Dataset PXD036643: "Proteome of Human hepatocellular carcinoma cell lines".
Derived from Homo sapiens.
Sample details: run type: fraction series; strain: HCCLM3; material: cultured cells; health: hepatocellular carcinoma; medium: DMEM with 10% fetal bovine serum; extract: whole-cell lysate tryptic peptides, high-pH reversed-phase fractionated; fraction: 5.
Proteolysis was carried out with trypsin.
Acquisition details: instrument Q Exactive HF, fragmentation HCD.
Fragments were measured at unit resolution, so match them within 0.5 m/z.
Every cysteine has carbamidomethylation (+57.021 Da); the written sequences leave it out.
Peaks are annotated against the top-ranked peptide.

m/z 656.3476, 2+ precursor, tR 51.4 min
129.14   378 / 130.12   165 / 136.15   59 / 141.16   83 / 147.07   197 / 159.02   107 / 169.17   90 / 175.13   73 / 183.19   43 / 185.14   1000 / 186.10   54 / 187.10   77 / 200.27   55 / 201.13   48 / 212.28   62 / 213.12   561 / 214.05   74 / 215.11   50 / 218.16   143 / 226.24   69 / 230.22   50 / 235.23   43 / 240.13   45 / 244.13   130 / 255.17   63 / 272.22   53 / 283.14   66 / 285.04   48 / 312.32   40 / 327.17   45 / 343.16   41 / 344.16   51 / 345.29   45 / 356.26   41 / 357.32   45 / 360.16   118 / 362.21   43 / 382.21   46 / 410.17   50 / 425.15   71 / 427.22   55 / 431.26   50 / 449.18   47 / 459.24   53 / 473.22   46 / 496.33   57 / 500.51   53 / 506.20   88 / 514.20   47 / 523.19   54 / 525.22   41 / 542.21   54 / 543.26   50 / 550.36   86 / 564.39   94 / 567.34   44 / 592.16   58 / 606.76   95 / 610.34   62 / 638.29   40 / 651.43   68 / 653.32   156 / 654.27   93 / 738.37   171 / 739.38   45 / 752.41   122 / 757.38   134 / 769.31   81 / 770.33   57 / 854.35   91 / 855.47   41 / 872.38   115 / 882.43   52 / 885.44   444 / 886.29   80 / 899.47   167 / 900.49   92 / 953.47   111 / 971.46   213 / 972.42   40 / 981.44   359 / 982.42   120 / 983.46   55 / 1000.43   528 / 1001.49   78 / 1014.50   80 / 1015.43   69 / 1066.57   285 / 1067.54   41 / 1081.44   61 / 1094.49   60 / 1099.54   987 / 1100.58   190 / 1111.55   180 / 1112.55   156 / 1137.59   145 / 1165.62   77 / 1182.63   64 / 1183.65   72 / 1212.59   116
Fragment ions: nothing assigned
What it could be: unknown